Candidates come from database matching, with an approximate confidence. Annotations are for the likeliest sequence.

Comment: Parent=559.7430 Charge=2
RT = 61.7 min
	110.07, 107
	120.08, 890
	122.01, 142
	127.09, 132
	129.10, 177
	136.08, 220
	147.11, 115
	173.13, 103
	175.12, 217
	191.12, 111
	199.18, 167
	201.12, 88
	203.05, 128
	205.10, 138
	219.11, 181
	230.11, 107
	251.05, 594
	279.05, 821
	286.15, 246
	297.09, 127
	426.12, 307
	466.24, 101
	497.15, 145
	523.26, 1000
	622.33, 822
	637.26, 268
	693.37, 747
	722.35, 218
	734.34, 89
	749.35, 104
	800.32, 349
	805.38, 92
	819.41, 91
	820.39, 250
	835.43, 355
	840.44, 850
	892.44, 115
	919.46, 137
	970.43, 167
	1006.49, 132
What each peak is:
ion	m/z
y1	175.12
y3	466.24
y4	523.26
y5	622.33
y6	693.37
y7	840.44
b2	279.05
b3	426.12
b4	497.15
y2-NH3	286.15
a1	122.01
a2	251.05
FA-CO internal	191.12
FA internal	219.11
immonium F	120.08
immonium Y	136.08
Sequence: C[Methylthio]EFAVGYQR (prob. 99%)
Modified residues: methylthio (MMTS) blocking on C1
Calculated monoisotopic mass: 1117.4685 Da
Error: +2.6 ppm
Cleavages seen: 6 of 8
Measured neutral mass: 1117.471 Da
Residues whose order the peaks leave open: C1-E2, Y7-Q8

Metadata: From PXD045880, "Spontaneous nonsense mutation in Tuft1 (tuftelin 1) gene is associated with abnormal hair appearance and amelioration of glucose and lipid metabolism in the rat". The sample was prepared from Rattus norvegicus. Recorded for this sample: strain: BXH6 recombinant inbred; material: liver; genotype: wild type. Cleavage enzyme: trypsin. Measured on Orbitrap Exploris 480 (HCD).